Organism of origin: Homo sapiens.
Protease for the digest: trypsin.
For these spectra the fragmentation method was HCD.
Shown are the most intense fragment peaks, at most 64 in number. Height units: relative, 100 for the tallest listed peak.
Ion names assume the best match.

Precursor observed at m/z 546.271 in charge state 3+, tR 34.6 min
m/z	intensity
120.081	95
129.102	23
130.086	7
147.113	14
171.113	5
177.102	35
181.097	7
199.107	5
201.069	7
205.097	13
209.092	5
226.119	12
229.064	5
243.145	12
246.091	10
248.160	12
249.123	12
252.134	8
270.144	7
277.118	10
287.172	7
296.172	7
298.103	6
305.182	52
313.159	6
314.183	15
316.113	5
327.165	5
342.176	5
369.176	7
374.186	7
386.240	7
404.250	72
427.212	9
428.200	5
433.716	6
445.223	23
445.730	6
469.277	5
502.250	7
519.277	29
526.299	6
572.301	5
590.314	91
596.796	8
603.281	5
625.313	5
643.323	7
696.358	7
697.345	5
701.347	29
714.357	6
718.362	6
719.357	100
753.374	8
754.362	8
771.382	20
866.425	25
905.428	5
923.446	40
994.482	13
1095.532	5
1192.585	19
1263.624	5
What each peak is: {"719.36": "y_7", "120.08": "Imm-F", "590.31": "y_6", "404.25": "y_4", "305.18": "y_3", "923.45": "y_9", "177.10": "internal-GF-CO", "519.28": "y_5", "701.35": "y_7-H2O", "866.43": "y_8", "445.22": "b_4", "129.10": "y_1-H2O", "771.38": "b_8", "1192.59": "y_12", "314.18": "internal-NKA", "147.11": "y_1", "205.10": "internal-GF", "994.48": "y_10", "248.16": "y_2", "243.15": "internal-NK", "249.12": "internal-FE-CO", "246.09": "b_2", "277.12": "internal-FE", "427.21": "b_4-H2O", "754.36": "b_8-NH3", "596.80": "y_12^2", "252.13": "internal-APT-H2O", "643.32": "b_6", "270.14": "internal-APT", "696.36": "y_14^2", "181.10": "internal-PT-H2O", "287.17": "y_3-H2O", "386.24": "y_4-H2O", "130.09": "y_1-NH3", "502.25": "y_5-NH3", "374.19": "b_3", "714.36": "b_7", "433.72": "y_8^2", "298.10": "internal-EAD-H2O", "313.16": "b_6-H2O^2", "625.31": "b_6-H2O", "199.11": "internal-PT", "229.06": "b_2-NH3", "428.20": "b_4-NH3", "316.11": "internal-EAD", "327.17": "internal-PTAG", "572.30": "y_6-H2O", "171.11": "internal-PT-CO", "905.43": "y_9-H2O", "603.28": "internal-PTAGFE", "1263.62": "y_13", "1095.53": "y_11"}
Putative IDs:
  MNKAPTAGFEADVGTK	very strong
Molecular formula: C70H113N19O24S | Share of listed intensity explained: 92% | Protein match: CMP-N-acetylneuraminate-beta-galactosamide-alpha-2,3-sialyltransferase 1 (ST3GAL1, Q11201) | Position in protein: 169-184 | Measured neutral mass: 1635.791 Da | Order not fixed by the main ion series: M1-N2